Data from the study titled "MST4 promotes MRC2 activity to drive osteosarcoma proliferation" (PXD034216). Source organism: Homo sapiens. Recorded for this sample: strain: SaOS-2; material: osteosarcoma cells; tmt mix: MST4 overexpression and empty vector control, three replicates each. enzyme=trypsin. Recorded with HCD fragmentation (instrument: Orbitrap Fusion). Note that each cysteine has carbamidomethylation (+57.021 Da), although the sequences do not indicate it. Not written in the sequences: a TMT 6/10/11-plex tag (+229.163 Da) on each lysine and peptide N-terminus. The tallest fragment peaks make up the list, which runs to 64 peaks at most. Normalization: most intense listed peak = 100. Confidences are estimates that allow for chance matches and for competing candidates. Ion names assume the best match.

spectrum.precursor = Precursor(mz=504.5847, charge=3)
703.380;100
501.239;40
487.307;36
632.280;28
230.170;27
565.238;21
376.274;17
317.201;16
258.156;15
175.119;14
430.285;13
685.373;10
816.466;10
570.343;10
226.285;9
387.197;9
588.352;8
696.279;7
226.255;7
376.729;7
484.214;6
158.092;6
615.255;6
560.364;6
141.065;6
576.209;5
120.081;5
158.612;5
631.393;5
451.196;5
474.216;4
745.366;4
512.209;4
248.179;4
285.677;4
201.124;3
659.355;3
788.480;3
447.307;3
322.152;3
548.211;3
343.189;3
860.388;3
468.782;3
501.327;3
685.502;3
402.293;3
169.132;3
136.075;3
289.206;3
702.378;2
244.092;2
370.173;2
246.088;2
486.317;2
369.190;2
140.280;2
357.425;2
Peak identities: 175.119 y1, 322.152 y2, 451.196 y3, 565.238 y4, 696.279 y5, 317.201 b1, 430.285 b2, 487.307 b3, 588.352 b4, 703.380 b5, 816.466 b6, 158.092 y1-NH3, 258.156 y2-CH4SO, 387.197 y3-CH4SO, 501.239 y4-CH4SO, 548.211 y4-NH3, 632.280 y5-CH4SO, 745.366 y6-CH4SO, 860.388 y7-CH4SO, 570.343 b4-H2O, 685.373 b5-H2O, 289.206 a1, 402.293 a2, 244.092 internal NE, 246.088 internal MN, 230.170 intact tag
Match: SLGTDLMNEM(ox)R (prob. 99%)
Monoisotopic mass: 1510.7323 Da; Error: +0.0 ppm; Explained intensity: 73%; Backbone bonds with an ion: 10 of 10; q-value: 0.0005; Organism: Homo sapiens; Precursor neutral mass: 1510.732 Da